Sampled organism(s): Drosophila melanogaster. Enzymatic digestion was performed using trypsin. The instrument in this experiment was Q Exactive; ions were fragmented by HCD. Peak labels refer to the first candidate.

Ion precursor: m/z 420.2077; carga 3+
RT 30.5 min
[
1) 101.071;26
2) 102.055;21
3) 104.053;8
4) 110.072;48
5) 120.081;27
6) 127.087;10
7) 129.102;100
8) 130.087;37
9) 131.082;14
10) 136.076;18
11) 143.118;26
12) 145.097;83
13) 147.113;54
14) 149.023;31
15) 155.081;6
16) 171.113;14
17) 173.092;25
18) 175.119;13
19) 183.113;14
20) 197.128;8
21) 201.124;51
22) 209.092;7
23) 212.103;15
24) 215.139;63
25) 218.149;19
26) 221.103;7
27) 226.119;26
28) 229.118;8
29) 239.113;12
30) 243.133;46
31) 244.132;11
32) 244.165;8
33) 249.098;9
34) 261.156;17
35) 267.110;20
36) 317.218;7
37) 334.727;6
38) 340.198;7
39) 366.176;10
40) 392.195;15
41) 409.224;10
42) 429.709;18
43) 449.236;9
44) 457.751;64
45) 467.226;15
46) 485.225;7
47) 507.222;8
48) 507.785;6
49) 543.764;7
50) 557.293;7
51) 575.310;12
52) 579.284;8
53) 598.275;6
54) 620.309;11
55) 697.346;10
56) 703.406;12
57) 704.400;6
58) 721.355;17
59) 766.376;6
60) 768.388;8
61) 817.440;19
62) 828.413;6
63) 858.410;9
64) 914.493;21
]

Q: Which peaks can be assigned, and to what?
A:
y1 +K 147.113
y2 +N 261.156
y2^2 131.082
y3 +M 392.195
y4 +D 507.222
y5 +I 620.309
y6 +T 721.355
y7 +H 858.410
y7^2 429.709
y9^2 +VE 543.764
y10^2 +A 579.284
b2 +TA 173.092
y1-H2O 129.102
y1-NH3 130.087
y2-NH3 244.132
y8-H2O^2 485.225
b2-H2O 155.081
a2 145.097
a3 244.165
int(VEH) 366.176
int(VEHT) 467.226
immonium E 102.055
immonium M 104.053
immonium H 110.072

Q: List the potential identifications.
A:
* TAVEHTIDMNK (prob. 0.99)

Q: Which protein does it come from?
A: Protein bicaudal D (BicD, P16568), residues 581 to 591 (other genes whose proteins hold it: 1).

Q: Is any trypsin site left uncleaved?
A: It has none.

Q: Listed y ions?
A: y1, y2, y3, y4, y5, y6, y7, y9 and y10.